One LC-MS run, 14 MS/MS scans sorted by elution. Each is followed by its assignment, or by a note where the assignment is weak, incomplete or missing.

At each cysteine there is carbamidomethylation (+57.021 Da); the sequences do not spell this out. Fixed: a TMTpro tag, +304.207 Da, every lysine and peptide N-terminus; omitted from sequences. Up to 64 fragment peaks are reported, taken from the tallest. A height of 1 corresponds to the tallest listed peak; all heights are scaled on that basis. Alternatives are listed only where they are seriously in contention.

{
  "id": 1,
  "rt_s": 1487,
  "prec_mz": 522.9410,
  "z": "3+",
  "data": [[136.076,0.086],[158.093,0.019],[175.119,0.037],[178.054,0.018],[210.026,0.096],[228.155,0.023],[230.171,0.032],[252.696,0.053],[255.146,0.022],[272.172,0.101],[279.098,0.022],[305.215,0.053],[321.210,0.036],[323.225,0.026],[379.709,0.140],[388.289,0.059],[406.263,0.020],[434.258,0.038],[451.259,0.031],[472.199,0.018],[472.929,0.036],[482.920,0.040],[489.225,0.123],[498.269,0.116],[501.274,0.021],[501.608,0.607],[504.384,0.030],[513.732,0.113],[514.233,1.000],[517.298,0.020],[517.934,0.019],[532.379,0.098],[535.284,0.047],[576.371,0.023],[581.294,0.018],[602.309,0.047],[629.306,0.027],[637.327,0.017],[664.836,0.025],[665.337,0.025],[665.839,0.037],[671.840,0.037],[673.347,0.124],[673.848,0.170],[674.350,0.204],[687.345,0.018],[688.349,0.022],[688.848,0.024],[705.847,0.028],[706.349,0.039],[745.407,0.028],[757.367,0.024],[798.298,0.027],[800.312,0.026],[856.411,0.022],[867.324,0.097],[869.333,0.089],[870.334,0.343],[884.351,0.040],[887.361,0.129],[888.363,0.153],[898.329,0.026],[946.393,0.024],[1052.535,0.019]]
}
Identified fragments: 175.119: y1, 489.225: y4, 602.309: y5, 379.709: y6++, 434.258: b1, 581.294: b2, 158.093: y1-NH3, 472.199: y4-NH3, 856.411: y7-NH3, 517.298: b2-CH4SO, 745.407: b4-CH4SO, 406.263: a1, 501.608: precursor-CH4SO+++, 305.215: intact tag
Proposed sequence: EM[Oxidation]IDRIPCGR
Confidence: 90%
Elemental formula: C58[13C]7H112N18[15N]2O20S2 | Source protein: 2,4-dienoyl-CoA reductase [(3E)-enoyl-CoA-producing], mitochondrial (Decr1, Q9CQ62) | Order not fixed by the main ion series: I3-D4, P7-G9

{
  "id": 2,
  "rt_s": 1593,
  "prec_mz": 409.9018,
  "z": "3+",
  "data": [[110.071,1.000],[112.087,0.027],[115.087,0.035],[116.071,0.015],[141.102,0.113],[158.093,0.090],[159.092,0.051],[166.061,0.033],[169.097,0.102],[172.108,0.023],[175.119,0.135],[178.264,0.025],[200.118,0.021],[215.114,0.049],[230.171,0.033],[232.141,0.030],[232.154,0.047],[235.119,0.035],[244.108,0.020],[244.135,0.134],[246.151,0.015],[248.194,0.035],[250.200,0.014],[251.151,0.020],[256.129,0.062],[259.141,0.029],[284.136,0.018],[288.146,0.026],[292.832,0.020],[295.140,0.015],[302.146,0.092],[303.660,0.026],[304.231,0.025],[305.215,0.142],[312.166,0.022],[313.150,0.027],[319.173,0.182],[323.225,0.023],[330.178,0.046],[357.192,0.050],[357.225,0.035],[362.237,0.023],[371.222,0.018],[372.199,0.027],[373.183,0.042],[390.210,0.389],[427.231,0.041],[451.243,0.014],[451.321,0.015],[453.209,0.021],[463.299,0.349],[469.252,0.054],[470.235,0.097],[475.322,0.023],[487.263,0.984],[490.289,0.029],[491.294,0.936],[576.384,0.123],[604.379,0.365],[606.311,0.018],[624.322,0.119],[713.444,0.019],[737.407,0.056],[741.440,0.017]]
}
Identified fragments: 175.119: y1, 232.141: y2, 319.173: y3, 390.210: y4, 487.263: y5, 244.135: y5++, 624.322: y6, 737.407: y7, 491.294: b1, 604.379: b2, 741.440: b3, 371.222: b3++, 158.093: y1-NH3, 215.114: y2-NH3, 302.146: y3-NH3, 372.199: y4-H2O, 373.183: y4-NH3, 469.252: y5-H2O, 470.235: y5-NH3, 606.311: y6-H2O, 303.660: y6-H2O++, 463.299: a1, 576.384: a2, 713.444: a3, 141.102: int. PA-CO, 169.097: int. PA, 235.119: int. HP, 251.151: int. IH, 256.129: int. PAS, 313.150: int. PASG, 110.071: imm(H), 112.087: imm(R-NH3), 159.092: imm(W), 305.215: intact tag
Proposed sequence: WIHPASGR
Confidence: 99%
Elemental formula: C50[13C]7H87N15[15N]2O13 | Source protein: GTP:AMP phosphotransferase AK3, mitochondrial (Ak3, Q9WTP7) | Order not fixed by the main ion series: none

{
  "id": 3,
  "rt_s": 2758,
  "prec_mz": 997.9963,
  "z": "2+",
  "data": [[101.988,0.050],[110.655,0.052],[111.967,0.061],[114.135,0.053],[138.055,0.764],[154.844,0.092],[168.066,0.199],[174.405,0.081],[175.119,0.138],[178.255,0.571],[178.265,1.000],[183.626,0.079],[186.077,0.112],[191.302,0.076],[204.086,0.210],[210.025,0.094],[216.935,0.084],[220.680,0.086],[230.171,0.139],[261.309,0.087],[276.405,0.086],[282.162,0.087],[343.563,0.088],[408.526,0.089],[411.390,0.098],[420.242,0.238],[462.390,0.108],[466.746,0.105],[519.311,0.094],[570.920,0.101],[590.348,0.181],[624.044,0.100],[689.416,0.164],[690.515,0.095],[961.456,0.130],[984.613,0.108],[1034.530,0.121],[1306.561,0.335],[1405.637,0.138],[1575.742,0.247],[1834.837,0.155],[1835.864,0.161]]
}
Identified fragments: 175.119: y1, 961.456: y9, 1306.561: y12, 1405.637: y13, 1575.742: y15, 420.242: b1, 519.311: b2, 590.348: b3, 689.416: b4, 1034.530: b7
Proposed sequence: DVAVSEEVGQAACEAR
Confidence: 90%
Elemental formula: C75[13C]7H136N22[15N]2O31S | Source protein: Filamin-binding LIM protein 1 (Fblim1, Q71FD7) | Order not fixed by the main ion series: S5-E7, V8-A15

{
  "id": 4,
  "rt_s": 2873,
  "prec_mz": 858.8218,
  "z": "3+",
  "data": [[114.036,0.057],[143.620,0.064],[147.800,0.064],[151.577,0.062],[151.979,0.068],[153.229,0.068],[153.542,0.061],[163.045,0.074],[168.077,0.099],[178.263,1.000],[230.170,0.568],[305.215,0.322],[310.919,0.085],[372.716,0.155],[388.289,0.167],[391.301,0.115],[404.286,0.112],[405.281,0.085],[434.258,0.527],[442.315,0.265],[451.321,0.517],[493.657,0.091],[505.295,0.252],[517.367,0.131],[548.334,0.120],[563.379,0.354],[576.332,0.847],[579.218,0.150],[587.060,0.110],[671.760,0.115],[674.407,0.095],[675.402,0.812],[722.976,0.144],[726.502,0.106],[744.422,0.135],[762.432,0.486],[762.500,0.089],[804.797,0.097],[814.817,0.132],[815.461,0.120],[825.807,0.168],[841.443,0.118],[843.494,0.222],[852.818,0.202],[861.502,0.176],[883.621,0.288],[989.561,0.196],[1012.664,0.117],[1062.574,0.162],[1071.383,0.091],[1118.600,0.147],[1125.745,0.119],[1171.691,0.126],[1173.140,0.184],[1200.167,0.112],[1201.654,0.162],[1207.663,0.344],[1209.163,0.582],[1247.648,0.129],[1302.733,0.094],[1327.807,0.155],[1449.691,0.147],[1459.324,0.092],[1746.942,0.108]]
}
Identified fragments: 451.321: y1, 883.621: y2, 442.315: y2++, 1012.664: y3, 1125.745: y4, 563.379: y4++, 1327.807: y6, 434.258: b1, 505.295: b2, 576.332: b3, 675.402: b4, 762.432: b5, 861.502: b6, 989.561: b7, 1118.600: b8, 1247.648: b9, 1449.691: b11, 1062.574: b14++, 744.422: b5-H2O, 843.494: b6-H2O, 548.334: a3, 852.818: precursor-H2O+++, 305.215: intact tag
Proposed sequence: EAAVSVQEESDLEKK
Confidence: 99%
Elemental formula: C93[13C]21H191N21[15N]6O38 | Source protein: Cytoplasmic dynein 1 intermediate chain 2 (Dync1i2, O88487) | Order not fixed by the main ion series: S10-D11

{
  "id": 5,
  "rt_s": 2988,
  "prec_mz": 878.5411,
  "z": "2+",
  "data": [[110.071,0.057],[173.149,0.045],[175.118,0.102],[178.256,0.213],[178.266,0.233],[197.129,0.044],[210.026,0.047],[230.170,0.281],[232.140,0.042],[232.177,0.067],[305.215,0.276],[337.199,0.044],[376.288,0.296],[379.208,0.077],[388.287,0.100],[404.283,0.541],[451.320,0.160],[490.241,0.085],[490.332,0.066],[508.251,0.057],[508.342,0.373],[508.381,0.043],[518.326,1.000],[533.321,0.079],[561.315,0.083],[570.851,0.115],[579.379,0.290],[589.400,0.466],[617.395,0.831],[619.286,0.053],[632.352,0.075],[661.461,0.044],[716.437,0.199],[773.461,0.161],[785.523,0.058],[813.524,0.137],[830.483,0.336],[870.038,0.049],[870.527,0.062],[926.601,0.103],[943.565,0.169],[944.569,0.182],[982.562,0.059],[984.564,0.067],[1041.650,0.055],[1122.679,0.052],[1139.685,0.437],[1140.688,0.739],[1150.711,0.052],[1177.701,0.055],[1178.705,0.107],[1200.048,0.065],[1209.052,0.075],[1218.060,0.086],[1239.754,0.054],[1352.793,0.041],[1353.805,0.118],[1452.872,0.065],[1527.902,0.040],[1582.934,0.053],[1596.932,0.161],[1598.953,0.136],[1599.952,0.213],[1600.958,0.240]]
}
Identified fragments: 451.320: y1, 508.342: y2, 579.379: y3, 716.437: y4, 773.461: y5, 830.483: y6, 943.565: y7, 1139.685: y9, 1352.793: y11, 404.283: b1, 518.326: b2, 617.395: b3, 813.524: b5, 926.601: b6, 1177.701: b9, 376.288: a1, 490.332: a2, 589.400: a3, 785.523: a5, 197.129: int. VP, 561.315: int. PVIGGH, 110.071: imm(H), 305.215: intact tag, 944.569: y7 iso1
Proposed sequence: VNVPVIGGHAGK
Confidence: 99%
Elemental formula: C67[13C]14H136N18[15N]4O20 | Source protein: Malate dehydrogenase, mitochondrial (Mdh2, P08249) | Order not fixed by the main ion series: P4-V5

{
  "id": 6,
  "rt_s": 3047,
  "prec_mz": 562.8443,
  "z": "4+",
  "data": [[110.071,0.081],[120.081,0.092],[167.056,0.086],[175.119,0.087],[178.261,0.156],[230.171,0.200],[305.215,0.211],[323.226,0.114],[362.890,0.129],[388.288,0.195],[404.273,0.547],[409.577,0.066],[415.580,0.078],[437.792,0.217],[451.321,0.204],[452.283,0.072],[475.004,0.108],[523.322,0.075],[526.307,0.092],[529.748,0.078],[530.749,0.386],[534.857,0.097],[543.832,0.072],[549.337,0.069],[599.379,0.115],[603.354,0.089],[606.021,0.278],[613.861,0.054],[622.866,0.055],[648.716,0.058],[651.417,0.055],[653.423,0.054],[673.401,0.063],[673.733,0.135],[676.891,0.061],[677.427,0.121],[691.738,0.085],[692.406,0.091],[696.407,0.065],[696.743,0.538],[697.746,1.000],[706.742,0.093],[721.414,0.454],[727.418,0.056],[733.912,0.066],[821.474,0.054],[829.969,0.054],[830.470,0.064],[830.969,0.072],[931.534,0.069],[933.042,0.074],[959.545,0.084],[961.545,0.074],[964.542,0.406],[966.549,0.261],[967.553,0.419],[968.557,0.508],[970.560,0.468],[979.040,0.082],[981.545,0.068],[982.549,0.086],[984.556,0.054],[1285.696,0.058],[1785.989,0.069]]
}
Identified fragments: 451.321: y1, 404.273: y4++, 526.307: y6++, 452.283: b1, 523.322: b2, 534.857: b4++, 599.379: b5++, 721.414: b7++, 821.474: b9++, 677.427: y3-NH3, 120.081: imm(F), 305.215: intact tag
Proposed sequence: FALKEEDISRK
Confidence: 99%
Elemental formula: C83[13C]21H173N19[15N]6O28 | Source protein: Mitochondrial fission regulator 1-like (Mtfr1l, Q9CWE0) | Order not fixed by the main ion series: L3-K4, E6-D7, I8-S9

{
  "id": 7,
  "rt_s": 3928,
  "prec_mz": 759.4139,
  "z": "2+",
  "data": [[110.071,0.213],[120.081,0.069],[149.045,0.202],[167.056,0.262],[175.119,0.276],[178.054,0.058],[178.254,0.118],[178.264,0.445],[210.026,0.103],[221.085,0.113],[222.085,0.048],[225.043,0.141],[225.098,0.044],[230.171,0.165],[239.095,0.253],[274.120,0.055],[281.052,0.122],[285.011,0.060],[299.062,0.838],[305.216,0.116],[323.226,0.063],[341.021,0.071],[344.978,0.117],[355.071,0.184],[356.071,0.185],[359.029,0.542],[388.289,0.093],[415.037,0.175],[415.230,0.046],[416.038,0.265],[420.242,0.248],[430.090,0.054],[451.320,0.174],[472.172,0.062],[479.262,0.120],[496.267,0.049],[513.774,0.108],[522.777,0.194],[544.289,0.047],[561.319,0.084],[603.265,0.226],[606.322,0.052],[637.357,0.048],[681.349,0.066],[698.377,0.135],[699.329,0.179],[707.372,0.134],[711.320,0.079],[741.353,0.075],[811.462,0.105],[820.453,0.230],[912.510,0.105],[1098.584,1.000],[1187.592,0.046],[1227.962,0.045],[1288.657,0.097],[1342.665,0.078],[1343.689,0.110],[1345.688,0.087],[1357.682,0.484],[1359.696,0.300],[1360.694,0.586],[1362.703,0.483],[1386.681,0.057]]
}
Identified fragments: 175.119: y1, 561.319: y4, 698.377: y5, 811.462: y6, 912.510: y7, 1098.584: y8, 420.242: b1, 606.322: b2, 707.372: b3, 820.453: b4, 479.262: b5++, 522.777: b6++, 544.289: y4-NH3, 681.349: y5-NH3, 513.774: b6-H2O++, 110.071: imm(H), 305.216: intact tag
Proposed sequence: DWTIHSWIR
Confidence: 99%
Elemental formula: C65[13C]7H105N17[15N]2O17 | Source protein: Small ribosomal subunit protein mS27 (Mrps27, Q8BK72) | Order not fixed by the main ion series: W7-I8

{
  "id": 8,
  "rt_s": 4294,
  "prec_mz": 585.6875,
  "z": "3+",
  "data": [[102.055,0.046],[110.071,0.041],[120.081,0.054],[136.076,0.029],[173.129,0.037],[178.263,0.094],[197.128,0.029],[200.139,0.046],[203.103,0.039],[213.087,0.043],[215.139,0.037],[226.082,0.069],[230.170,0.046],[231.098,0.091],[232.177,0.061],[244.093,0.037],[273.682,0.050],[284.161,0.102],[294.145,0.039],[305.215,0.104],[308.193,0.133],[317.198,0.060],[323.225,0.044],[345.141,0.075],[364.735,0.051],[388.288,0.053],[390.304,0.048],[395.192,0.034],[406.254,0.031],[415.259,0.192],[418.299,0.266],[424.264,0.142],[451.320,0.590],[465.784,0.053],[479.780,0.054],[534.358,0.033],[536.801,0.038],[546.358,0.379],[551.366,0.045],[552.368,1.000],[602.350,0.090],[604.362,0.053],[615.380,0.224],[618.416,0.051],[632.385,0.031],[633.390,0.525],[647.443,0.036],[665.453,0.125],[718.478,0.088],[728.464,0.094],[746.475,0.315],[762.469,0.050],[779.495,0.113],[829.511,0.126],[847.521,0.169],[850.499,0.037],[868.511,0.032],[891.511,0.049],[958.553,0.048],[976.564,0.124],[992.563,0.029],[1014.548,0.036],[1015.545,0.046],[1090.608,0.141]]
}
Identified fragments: 451.320: y1, 552.368: y2, 665.453: y3, 779.495: y4, 418.299: b1, 546.358: b2, 633.390: b3, 746.475: b4, 847.521: b5, 976.564: b6, 1090.608: b7, 534.358: y2-H2O, 647.443: y3-H2O, 762.469: y4-NH3, 891.511: y5-NH3, 992.563: y6-NH3, 615.380: b3-H2O, 728.464: b4-H2O, 829.511: b5-H2O, 958.553: b6-H2O, 390.304: a1, 718.478: a4, 197.128: int. LT-H2O, 203.103: int. TE-CO, 213.087: int. TE-H2O, 215.139: int. LT, 226.082: int. EN-H2O, 231.098: int. TE, 244.093: int. EN, 345.141: int. TEN, 102.055: imm(E), 305.215: intact tag
Proposed sequence: LQSLTENLTK
Confidence: 99%
Elemental formula: C65[13C]14H137N15[15N]4O24 | Source protein: Desmoplakin (Dsp, E9Q557) | Order not fixed by the main ion series: none

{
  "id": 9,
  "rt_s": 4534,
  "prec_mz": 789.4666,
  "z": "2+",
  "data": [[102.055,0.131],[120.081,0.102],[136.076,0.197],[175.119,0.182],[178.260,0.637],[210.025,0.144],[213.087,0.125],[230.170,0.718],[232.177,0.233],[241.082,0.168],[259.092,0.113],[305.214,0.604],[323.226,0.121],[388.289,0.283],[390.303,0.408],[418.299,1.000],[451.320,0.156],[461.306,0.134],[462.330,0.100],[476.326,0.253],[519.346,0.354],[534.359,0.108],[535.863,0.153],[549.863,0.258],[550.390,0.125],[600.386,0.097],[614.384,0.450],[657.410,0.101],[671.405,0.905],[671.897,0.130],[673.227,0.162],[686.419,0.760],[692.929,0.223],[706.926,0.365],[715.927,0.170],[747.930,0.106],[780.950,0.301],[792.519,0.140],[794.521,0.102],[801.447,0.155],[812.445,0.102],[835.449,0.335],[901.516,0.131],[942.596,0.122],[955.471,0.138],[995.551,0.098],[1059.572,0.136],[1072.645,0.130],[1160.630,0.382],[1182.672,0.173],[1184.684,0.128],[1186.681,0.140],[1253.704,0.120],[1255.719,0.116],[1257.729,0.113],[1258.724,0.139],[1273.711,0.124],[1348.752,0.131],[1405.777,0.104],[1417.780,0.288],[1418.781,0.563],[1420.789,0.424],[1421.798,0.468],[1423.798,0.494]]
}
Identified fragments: 451.320: y1, 550.390: y2, 1160.630: y7, 418.299: b1, 519.346: b2, 390.303: a1, 780.950: precursor-NH3++, 136.076: imm(Y), 305.214: intact tag
Proposed sequence: ITYSQMVK
Confidence: 90%
Elemental formula: C59[13C]14H122N12[15N]4O19S | Source protein: Rab proteins geranylgeranyltransferase component A 2 (Chml, Q9QZD5) | Order not fixed by the main ion series: Y3-M6

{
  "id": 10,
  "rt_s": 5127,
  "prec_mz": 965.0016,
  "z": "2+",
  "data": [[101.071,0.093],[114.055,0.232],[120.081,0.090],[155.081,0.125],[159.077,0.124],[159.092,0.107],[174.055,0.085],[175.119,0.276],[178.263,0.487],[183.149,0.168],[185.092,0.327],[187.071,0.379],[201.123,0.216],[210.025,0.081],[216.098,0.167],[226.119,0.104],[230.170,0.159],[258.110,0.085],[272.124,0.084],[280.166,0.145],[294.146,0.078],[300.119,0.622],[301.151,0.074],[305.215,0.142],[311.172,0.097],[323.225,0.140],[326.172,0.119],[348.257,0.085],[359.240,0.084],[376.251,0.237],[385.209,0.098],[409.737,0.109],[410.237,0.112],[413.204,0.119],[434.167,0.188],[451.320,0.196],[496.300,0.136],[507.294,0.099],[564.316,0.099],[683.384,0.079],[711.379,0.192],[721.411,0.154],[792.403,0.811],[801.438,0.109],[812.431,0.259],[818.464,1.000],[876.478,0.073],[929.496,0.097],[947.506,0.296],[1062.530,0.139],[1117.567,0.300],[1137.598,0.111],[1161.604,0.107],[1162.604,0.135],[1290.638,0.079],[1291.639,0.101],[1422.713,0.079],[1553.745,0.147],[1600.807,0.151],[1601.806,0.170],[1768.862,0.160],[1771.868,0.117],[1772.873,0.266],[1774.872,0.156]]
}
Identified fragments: 175.119: y1, 792.403: y8, 1117.567: y11, 1422.713: y14, 1553.745: y15, 376.251: b1, 507.294: b2, 564.316: b3, 711.379: b4, 812.431: b5, 1137.598: b8, 348.257: a1, 683.384: a4, 326.172: int. PLD, 120.081: imm(F), 305.215: intact tag
Proposed sequence: AMGFTPLDMGSLASAR
Confidence: 90%
Elemental formula: C77[13C]7H138N20[15N]2O25S2 | Source protein: Metalloreductase STEAP3 (Steap3, Q8CI59) | Order not fixed by the main ion series: P6-D8, M9-A15

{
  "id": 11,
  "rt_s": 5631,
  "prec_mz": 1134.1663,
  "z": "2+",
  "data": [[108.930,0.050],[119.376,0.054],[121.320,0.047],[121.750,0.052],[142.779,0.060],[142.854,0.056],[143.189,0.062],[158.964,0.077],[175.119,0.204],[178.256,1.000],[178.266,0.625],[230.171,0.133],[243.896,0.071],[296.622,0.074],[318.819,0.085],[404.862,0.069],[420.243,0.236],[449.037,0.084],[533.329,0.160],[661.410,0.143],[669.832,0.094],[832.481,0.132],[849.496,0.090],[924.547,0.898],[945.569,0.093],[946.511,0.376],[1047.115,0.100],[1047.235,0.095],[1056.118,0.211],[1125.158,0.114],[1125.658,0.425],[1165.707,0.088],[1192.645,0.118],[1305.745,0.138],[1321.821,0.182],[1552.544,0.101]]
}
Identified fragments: 175.119: y1, 849.496: y8, 1321.821: y12, 661.410: y12++, 924.547: y17++, 420.243: b1, 533.329: b2, 946.511: b6, 1192.645: b8, 1305.745: b9, 1047.115: b17++, 832.481: y8-NH3, 945.569: y9-NH3, 1125.158: precursor-H2O++, 1125.658: precursor-NH3++
Proposed sequence: DLLGQDVFLIGPPGPLRR
Confidence: 90%
Elemental formula: C98[13C]7H172N26[15N]2O27 | Source protein: von Willebrand factor A domain-containing protein 8 (Vwa8, Q8CC88) | Order not fixed by the main ion series: L3-D6, V7-F8, G11-R17

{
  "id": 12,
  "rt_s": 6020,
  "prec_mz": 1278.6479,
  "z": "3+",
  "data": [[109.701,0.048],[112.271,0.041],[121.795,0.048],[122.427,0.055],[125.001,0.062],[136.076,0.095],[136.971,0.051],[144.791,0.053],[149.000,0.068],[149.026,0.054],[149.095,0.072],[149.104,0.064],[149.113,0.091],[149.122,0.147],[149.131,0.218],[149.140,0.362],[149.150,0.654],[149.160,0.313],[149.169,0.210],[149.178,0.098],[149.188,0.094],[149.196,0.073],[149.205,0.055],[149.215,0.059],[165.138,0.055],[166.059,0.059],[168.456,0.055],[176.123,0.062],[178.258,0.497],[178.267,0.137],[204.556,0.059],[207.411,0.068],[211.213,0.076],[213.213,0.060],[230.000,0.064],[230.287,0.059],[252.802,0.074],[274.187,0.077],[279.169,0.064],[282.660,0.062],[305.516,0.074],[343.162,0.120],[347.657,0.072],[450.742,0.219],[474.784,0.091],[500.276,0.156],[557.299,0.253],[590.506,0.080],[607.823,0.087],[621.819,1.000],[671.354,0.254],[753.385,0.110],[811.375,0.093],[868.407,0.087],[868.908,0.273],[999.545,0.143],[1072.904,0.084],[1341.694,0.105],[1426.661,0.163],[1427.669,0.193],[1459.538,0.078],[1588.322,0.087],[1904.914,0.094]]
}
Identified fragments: 1426.661: y12, 868.407: y15++, 450.742: b5++, 999.545: b6, 557.299: b7++, 621.819: b8++, 1341.694: b9, 671.354: b9++, 343.162: int. EVN, 136.076: imm(Y), 1427.669: y12 iso1
Proposed sequence: HLDTEVNEVYISLLPAPPDPEEEEEIARVEP
Confidence: 90%
Elemental formula: C164[13C]7H266N38[15N]2O59 | Source protein: Heat shock protein beta-2 (Hspb2, Q99PR8) | Order not fixed by the main ion series: H1-E5, Y10-A16, P17-D19, P20-P31

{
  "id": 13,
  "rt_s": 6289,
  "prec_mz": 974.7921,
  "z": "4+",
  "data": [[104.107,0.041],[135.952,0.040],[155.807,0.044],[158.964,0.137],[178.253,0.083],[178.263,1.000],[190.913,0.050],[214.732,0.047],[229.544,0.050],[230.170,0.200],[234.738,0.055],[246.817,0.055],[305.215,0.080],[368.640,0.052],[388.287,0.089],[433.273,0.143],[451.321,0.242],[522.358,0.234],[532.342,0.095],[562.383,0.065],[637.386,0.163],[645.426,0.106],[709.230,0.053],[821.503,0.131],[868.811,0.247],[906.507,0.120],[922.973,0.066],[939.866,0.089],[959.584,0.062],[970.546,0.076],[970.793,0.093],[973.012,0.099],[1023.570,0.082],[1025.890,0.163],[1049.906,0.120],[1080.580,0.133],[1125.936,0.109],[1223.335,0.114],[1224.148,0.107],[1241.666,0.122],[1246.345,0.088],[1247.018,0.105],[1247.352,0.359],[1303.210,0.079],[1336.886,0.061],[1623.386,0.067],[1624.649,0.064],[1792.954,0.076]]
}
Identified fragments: 451.321: y1, 522.358: y2, 637.386: y3, 821.503: y5, 1023.570: y7, 1080.580: y8, 433.273: b1, 532.342: b2, 645.426: b3, 922.973: b13++, 868.811: b17+++, 906.507: b18+++, 1025.890: b22+++, 970.546: precursor-NH3++++, 305.215: intact tag, 970.793: precursor-NH3++++ iso1
Proposed sequence: QVLQAGCSRPWQEVLKDLVGSDALDAK
Confidence: 90%
Elemental formula: C153[13C]21H286N40[15N]6O51S | Order not fixed by the main ion series: Q4-E13, V14-D17, S21-D22, A23-L24

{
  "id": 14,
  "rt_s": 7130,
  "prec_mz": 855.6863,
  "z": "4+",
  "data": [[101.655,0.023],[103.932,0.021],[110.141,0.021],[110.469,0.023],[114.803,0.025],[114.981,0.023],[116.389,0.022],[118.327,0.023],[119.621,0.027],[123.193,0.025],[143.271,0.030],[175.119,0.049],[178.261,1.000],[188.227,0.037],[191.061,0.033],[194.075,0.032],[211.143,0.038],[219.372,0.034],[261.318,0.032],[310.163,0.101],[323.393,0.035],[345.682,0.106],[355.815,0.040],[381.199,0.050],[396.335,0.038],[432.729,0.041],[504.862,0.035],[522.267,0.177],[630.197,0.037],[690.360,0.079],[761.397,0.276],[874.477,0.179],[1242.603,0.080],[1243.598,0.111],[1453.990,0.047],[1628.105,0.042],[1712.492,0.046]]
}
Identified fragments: 175.119: y1, 1242.603: y11, 522.267: b2, 690.360: b4, 761.397: b5, 874.477: b6, 1243.598: y11 iso1
Proposed sequence: GCPAALPLSNLYETMGVVGSTTTQLYTDR
Confidence: 60%

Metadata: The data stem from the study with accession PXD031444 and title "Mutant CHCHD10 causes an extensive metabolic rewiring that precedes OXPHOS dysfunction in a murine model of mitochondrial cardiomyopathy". The specimen is from Mus musculus. Enzyme: trypsin. Fragmentation by HCD; spectra measured on Orbitrap Fusion Lumos.